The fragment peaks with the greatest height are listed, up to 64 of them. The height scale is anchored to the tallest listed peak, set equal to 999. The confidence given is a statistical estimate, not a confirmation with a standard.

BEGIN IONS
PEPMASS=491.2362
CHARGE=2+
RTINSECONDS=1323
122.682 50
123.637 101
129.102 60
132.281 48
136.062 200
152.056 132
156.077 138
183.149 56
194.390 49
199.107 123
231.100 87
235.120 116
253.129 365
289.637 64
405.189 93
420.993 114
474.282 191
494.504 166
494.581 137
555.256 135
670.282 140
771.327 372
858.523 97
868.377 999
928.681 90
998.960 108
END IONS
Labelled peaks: 156.077 = y1 +H | 253.129 = y2 +P | 555.256 = y5 +NST | 670.282 = y6 +D | 771.327 = y7 +T | 868.377 = y8 +P | 235.120 = y2-H2O | 183.149 = a2 | 199.107 = int(PT)
Peptide matches:
  IPTDNSTPH	99%
Elemental formula: C41H64N12O16 | Monoisotopic mass: 980.4563 Da | Cleavages seen: 6 of 8 | Organism: Homo sapiens

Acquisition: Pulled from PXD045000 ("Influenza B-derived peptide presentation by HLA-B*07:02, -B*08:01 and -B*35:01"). The sample derives from Homo sapiens. Sample details: strain: C1R.B*35:01; material: B-lymphoblastoid cells; genotype: transfected with HLA-B*35:01; treatment: uninfected; extract: HLA class I peptides immunopurified with W6/32 antibody; fraction: pool 5. The spectra come from peptides that were not subjected to protease digestion. MS used: Q Exactive.